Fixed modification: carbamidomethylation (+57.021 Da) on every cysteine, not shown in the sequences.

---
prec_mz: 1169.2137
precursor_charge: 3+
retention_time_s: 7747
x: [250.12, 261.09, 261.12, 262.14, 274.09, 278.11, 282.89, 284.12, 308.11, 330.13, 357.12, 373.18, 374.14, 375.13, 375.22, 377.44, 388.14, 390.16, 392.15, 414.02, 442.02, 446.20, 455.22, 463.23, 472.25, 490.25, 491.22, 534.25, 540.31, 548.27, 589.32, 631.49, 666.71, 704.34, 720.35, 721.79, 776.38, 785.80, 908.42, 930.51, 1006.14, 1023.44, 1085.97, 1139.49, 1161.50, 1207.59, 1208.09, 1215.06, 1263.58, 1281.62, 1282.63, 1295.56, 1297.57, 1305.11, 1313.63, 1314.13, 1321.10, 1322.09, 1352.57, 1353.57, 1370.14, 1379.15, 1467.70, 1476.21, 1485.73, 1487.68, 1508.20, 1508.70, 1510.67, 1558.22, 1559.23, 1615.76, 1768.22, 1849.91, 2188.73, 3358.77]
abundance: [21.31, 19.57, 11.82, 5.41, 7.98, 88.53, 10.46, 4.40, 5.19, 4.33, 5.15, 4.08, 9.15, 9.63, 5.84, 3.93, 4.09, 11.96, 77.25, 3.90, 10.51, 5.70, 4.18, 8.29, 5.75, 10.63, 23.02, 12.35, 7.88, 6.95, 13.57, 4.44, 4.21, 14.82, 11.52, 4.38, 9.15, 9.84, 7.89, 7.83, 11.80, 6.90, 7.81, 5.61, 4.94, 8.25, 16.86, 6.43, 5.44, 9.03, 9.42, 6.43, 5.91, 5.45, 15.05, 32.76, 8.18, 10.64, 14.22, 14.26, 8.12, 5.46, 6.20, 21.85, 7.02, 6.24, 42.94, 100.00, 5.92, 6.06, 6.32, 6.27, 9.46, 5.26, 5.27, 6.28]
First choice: NYNVPYEPDAM(ox)VRPEVSPGEEADLIDVDLDK
How sure: fairly confident, 90%
Other contenders: none in contention
Modified residues: oxidation on M11 | Elemental formula: C152H233N37O56S | Calculated mass: 3504.6243 Da | Mass error: -1.4 ppm | Explained intensity: 64% | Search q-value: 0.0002 | From protein: IST1 homolog (IST1, A0A671TQV3) | Position in protein: 172-202 | Species: Sparus aurata | Neutral mass: 3504.619 Da
Fragment ions:
250.12 a2
261.09 b2-NH3
261.12 internal-PY
262.14 y2
278.11 b2
284.12 internal-PDA
330.13 internal-EEA
374.14 b3-H2O
375.13 b3-NH3
375.22 y3
390.16 internal-PYE
392.15 b3
463.23 a4
490.25 y4
491.22 b4
589.32 y5
704.34 y6
930.51 y8
1207.59 y22++
1208.09 y22++ isotope
1281.62 y24-CH4SO++
1305.11 y24-NH3++
1313.63 y24++
1314.13 y24++ isotope
1476.21 y27-CH4SO++
1508.20 y27++
1508.70 y27++ isotope
1615.76 y15

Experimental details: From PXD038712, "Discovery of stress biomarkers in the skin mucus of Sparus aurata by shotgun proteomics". This one is from Sparus aurata. Experimental condition: material: skin mucus; treatment: hypoxia. Enzymatic digestion was performed using trypsin. Instrument | Q Exactive.